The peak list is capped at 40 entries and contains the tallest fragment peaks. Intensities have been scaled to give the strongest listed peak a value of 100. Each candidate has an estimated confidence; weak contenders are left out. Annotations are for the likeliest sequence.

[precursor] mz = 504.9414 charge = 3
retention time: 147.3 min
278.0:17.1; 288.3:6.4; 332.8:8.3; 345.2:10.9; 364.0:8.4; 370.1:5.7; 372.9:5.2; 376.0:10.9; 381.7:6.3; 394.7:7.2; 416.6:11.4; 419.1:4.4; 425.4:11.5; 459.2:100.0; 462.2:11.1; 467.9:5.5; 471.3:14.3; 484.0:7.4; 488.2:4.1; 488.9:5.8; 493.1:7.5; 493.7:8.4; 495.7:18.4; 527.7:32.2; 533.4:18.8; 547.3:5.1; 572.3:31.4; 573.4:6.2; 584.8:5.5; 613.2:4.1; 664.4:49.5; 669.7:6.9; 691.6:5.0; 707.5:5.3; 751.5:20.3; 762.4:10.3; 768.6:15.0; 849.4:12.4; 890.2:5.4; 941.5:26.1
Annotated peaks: 288.3 [y2], 345.2 [y3], 459.2 [y4], 572.3 [y5], 762.4 [y6], 381.7 [y6++], 849.4 [y7], 425.4 [y7++], 547.3 [y9++], 533.4 [b2], 664.4 [b3], 332.8 [b3++], 751.5 [b4], 941.5 [b5], 471.3 [b5++], 527.7 [b6++], 584.8 [b7++], 613.2 [b8++], 462.2 [b5-H2O++], 573.4 [y5 isotope]
Potential peptides:
  (tmtpro)-DLMSW(kyn)INGIR, high, 90%
Chemical formula: C60[13C]7H110N16[15N]2O19S | Calculated monoisotopic mass: 1511.8091 Da | Precursor error: -4.4 ppm | Intensity explained: 70% | Backbone bonds with an ion: 8 of 9 | Protein match: Spectrin alpha chain, non-erythrocytic 1 (SPTAN1, Q13813) | Protein's organism: Homo sapiens | Neutral mass: 1511.802 Da

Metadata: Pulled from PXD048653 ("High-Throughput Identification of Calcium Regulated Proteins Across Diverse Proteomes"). This sample is of Homo sapiens origin. Experimental condition: strain: HEK293T; material: cell lysate, soluble fraction after heating; treatment: thermal gradient 42-62 °C (PISA); fraction: 3. For digestion, trypsin was used. Instrument used: Orbitrap Eclipse. Fragmentation used: CID. Fragments were measured at unit resolution, so match them within 0.5 m/z.